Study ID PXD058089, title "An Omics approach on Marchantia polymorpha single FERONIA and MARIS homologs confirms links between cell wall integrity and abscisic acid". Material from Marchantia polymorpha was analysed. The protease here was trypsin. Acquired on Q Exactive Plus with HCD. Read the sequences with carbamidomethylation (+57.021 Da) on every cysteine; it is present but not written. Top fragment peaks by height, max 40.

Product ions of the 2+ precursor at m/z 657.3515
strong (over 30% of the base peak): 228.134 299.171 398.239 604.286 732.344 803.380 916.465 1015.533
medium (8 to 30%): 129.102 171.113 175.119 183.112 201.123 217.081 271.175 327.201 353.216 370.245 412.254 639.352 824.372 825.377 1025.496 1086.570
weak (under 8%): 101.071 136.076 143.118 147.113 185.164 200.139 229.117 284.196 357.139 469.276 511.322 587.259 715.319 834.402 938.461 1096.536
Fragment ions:
175.119 y1
604.286 y6
732.344 y7
803.380 y8
916.465 y9
1015.533 y10
1086.570 y11
228.134 b3
299.171 b4
398.239 b5
511.322 b6
587.259 y6-NH3
715.319 y7-NH3
101.071 a2
200.139 a3
271.175 a4
370.245 a5
143.118 VA-CO internal
171.113 VA internal
284.196 AVI internal
327.201 GVAV internal
412.254 VIAQ internal
Call: AGVAVIAQPGGSMR
Conf.: very strong
PTMs: none; Elemental formula: C55H96N18O17S; Calculated mass: 1312.6922 Da; Error: -2.8 ppm; Share of listed intensity explained: 79%; Observed mass: 1312.688 Da; Residues whose order the peaks leave open: A1-V3, P9-M13